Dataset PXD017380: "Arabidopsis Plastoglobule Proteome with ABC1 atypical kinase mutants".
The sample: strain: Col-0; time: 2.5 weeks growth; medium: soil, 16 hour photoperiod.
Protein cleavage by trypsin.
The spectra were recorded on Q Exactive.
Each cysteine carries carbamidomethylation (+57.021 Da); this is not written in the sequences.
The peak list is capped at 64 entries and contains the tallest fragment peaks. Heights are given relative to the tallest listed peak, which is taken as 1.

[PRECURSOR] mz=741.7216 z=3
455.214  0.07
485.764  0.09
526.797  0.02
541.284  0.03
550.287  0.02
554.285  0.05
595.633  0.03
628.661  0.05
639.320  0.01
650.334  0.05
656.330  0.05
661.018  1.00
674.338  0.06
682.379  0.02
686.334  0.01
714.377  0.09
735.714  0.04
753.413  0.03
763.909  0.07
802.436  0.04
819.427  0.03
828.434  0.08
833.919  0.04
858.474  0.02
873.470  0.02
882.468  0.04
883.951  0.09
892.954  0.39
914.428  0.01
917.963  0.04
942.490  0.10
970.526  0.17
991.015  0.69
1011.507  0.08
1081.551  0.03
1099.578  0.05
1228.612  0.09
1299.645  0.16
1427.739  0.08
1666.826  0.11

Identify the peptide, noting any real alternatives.
#1 EIPVEEVKAEEPAKTEEPAK, probability 0.99

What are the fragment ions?
y18²⁺ = 991.015; y16²⁺ = 892.954; y9 = 970.526; y12 = 1299.645; y17²⁺ = 942.490; y13²⁺ = 714.377; y16-H2O²⁺ = 883.951; y9²⁺ = 485.764; y11 = 1228.612; y15²⁺ = 828.434; y13 = 1427.739; internal PVEE = 455.214; y14²⁺ = 763.909; y6 = 674.338; y12²⁺ = 650.334; y17³⁺ = 628.661; b10-NH3²⁺ = 554.285; y6-H2O = 656.330; y10 = 1099.578; y7 = 802.436; parent-H2O³⁺ = 735.714; y15-H2O²⁺ = 819.427; y10-H2O²⁺ = 541.284; y10-H2O = 1081.551; y10²⁺ = 550.287; internal PVEEVK = 682.379; y8 = 873.470